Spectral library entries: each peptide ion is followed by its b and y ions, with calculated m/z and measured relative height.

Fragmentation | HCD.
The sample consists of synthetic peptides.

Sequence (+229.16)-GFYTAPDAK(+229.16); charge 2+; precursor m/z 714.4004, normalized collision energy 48
[287.192:999] b1
[376.276:300] y1
[434.260:939] b2
[447.313:749] y2
[562.340:80] y3
[597.323:559] b3
[659.393:270] y4
[698.371:330] b4
[730.430:70] y5
[769.408:70] b5
[831.477:20] y6
[981.488:30] b7

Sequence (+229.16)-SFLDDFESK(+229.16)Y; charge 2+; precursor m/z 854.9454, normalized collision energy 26
[317.202:250] b1
[464.271:240] b2
[539.339:140] y2
[577.355:270] b3
[626.371:470] y3
[692.382:929] b4
[755.414:140] y4
[764.408:729] b9++
[807.409:989] b5
[902.482:999] y5
[954.477:120] b6
[1017.509:909] y6
[1083.520:370] b7
[1132.536:310] y7
[1170.552:100] b8
[1245.620:200] y8
[1392.688:220] y9

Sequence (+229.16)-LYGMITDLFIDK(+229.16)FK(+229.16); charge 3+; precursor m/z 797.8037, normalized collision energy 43
[343.254:999] b1
[376.276:340] y1
[440.805:300] y3++
[498.318:30] y4++
[506.318:170] b2
[523.344:200] y2
[554.860:40] y5++
[563.339:310] b3
[628.394:20] y6++
[684.936:80] y7++
[694.380:370] b4
[792.974:20] y9++
[807.464:120] b5
[849.516:20] y10++
[880.602:110] y3
[908.511:30] b6
[995.629:90] y4
[1023.538:280] b7
[1108.713:60] y5
[1136.622:40] b8
[1255.781:30] y6
[1283.691:20] b9

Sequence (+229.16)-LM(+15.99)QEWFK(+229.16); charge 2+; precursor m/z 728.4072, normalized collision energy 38
[343.254:759] b1
[376.276:999] y1
[490.290:80] b2
[523.344:490] y2
[618.348:70] b3
[709.423:519] y3
[747.391:100] b4
[838.466:270] y4
[933.470:60] b5
[966.525:170] y5
[1080.539:40] b6

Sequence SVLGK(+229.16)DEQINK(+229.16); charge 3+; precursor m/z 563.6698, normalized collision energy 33
[187.108:344] b2
[300.192:69] b3
[376.276:482] y1
[490.319:999] y2
[603.403:655] y3
[666.898:103] y7++
[695.409:551] y8++
[731.461:241] y4
[751.951:448] y9++
[829.498:69] b6
[860.504:69] y5
[958.541:69] b7
[975.531:69] y6

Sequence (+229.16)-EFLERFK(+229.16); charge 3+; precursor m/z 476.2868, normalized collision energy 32
[262.176:90] y2++
[340.226:729] y3++
[359.213:250] b1
[376.276:639] y1
[452.758:569] b5++
[461.290:90] y5++
[506.281:789] b2
[523.344:999] y2
[526.292:50] b6++
[534.824:370] y6++
[619.365:749] b3
[748.408:460] b4

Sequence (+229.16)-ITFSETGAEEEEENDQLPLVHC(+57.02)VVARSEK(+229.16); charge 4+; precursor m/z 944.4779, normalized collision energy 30
[343.254:40] b1
[376.276:30] y1
[444.302:30] b2
[471.933:10] y10+++
[541.978:150] y12+++
[579.673:30] y13+++
[589.332:30] y8++
[591.370:50] b3
[622.359:10] y14+++
[657.861:120] y9++
[660.701:10] y15+++
[678.402:40] b4
[698.716:30] y16+++
[707.395:60] y10++
[741.730:20] y17+++
[763.937:30] y11++
[784.744:20] y18+++
[807.445:160] b5
[812.464:999] y12++
[827.758:10] y19+++
[869.006:180] y13++
[870.773:10] y20+++
[908.493:130] b6
[933.035:140] y14++
[965.514:110] b7
[990.549:120] y15++
[1036.551:210] b8
[1047.570:160] y16++
[1112.091:110] y17++
[1165.594:200] b9
[1176.613:70] y18++
[1241.134:40] y19++
[1294.636:120] b10
[1305.655:20] y20++
[1314.715:20] y9
[1405.695:10] y22++
[1423.679:70] b11
[1552.722:40] b12
[1623.920:10] y12
[1681.764:20] b13